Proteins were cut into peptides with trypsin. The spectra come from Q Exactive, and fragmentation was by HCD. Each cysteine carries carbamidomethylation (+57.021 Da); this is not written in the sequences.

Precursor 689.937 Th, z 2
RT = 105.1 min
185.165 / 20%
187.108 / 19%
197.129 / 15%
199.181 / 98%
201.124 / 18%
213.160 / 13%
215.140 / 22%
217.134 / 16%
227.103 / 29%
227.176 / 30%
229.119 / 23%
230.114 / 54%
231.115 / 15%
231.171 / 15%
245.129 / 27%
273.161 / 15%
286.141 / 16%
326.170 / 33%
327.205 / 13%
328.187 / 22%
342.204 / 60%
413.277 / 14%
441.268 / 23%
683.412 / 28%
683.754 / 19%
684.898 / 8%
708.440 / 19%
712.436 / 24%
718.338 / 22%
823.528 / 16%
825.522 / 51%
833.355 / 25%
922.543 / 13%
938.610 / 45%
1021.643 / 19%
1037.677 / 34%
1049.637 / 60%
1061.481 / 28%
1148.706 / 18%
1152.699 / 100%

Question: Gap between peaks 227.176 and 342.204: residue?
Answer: The observed gap, 115.028, agrees with the residue mass of aspartate (D), 115.027.

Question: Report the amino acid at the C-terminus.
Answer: Valine, V.

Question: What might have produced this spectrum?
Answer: LIDVLLRPEVLV
Chance of being right: 99%

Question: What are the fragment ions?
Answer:
1152.70	y10
199.18	a2
1049.64	b9
342.20	b3
825.52	y7
938.61	y8
1037.68	y9
326.17	PEV internal
227.18	b2
227.10	PE internal
712.44	y6
229.12	ID internal
441.27	b4
328.19	IDV internal
1021.64	a9
201.12	ID-28 internal
1148.71	b10
231.17	y2
413.28	a4
213.16	y2-18

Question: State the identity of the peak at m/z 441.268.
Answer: Identity of m/z 441.268: b4 - the first 4 residues (LIDV), charge 1+.

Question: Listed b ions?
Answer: b2, b3, b4, b9 and b10.